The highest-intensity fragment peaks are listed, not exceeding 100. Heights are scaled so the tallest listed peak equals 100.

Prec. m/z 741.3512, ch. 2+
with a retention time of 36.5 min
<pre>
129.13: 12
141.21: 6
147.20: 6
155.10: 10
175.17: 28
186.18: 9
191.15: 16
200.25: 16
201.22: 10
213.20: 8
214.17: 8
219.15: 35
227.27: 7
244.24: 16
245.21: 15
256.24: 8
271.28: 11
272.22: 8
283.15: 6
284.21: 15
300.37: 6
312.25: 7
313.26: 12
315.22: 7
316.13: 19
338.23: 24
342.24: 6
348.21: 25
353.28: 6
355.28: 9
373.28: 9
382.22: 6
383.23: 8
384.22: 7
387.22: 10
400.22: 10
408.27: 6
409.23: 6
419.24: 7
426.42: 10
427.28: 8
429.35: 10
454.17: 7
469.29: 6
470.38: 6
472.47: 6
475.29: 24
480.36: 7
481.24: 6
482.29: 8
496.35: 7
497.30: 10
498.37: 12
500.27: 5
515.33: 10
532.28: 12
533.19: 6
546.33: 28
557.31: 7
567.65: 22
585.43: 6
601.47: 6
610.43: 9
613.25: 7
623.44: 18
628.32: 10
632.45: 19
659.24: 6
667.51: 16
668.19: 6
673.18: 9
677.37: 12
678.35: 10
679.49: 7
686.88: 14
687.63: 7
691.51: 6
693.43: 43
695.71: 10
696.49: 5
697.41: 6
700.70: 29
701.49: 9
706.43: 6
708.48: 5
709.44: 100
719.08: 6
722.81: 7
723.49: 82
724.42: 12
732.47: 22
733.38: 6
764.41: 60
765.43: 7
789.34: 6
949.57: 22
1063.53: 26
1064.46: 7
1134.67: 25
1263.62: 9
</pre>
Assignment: M[+15.9949]AEANK[+57.0215]AFAHYR
P(correct): 90%
Mods: oxidation on M1 and carbamidomethylation on K6 | Molecular formula: C64H96N20O19S | Theoretical neutral mass: 1480.6881 Da | Error: -0.2 ppm | Share of listed intensity explained: 34% | Cleavages seen: 10 of 11 | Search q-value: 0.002
Matched peaks: 764.41 y6 | 693.43 y5 | 219.15 b2 | 546.33 y4 | 175.17 y1 | 1063.53 y8 | 1134.67 y9 | 348.21 b3 | 338.23 y2 | 475.29 y3 | 949.57 y7 | 732.47 precursor-H2O^2 | 632.45 y10^2 | 191.15 a2 | 532.28 y8^2 | 515.33 b5-H2O | 1263.62 y10 | 419.24 b4 | 765.43 y6+i | 1064.46 y8+i | 789.34 b7

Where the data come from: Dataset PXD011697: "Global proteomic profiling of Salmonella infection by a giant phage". The biological source of the sample is Salmonella phage SPN3US. The proteins were cleaved with trypsin. The instrument used was Orbitrap Fusion Lumos. Fragments were measured at unit resolution, so match them within 0.5 m/z.